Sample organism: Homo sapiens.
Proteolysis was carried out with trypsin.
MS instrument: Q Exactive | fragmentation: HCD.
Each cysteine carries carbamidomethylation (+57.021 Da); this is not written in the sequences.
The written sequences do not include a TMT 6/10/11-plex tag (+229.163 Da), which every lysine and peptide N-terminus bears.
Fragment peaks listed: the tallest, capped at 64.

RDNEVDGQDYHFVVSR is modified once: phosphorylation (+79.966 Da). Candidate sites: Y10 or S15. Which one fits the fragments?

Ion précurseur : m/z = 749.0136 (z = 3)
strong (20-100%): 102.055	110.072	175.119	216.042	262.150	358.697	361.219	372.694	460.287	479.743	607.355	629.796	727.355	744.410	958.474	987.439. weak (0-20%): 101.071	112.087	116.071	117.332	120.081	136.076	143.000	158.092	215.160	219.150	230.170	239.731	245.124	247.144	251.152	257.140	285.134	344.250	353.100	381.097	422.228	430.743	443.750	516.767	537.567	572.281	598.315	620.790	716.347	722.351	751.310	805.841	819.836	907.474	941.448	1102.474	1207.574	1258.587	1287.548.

Y10 fits y3 at 361.219, y4 at 460.287 and y5 at 607.355; the alternative, S15, fails to. The peptide is RDNEVDGQDY[Phospho]HFVVSR, with the modification on Y10.

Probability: 99%
Annotated peaks: y1 = 175.119, y2 = 262.150, y3 = 361.219, y4 = 460.287, y5 = 607.355, y6 = 744.410, y7 = 987.439, y8 = 1102.474, y10 = 1287.548, b2(2+) = 251.152, b4(2+) = 372.694, b5(2+) = 422.228, b6 = 958.474, b6(2+) = 479.743, b8(2+) = 572.281, b9 = 1258.587, b9(2+) = 629.796, b10(2+) = 751.310, b11(2+) = 819.836, y1-NH3 = 158.092, y2-NH3 = 245.124, b3-NH3 = 598.315, b4-NH3 = 727.355, b6-NH3 = 941.448, b9-H2O(2+) = 620.790, prec-H3PO4(3+) = 716.347, internal FV-CO = 219.150, internal FV = 247.144, internal HF-CO = 257.140, internal HF = 285.134, internal Y[Phospho]H-CO = 353.100, internal Y[Phospho]H = 381.097, immonium Q = 101.071, immonium E = 102.055, immonium H = 110.072, immonium R-NH3 = 112.087, immonium F = 120.081, immonium Y = 136.076, immonium Y(ph) = 216.042, cleaved tag = 230.170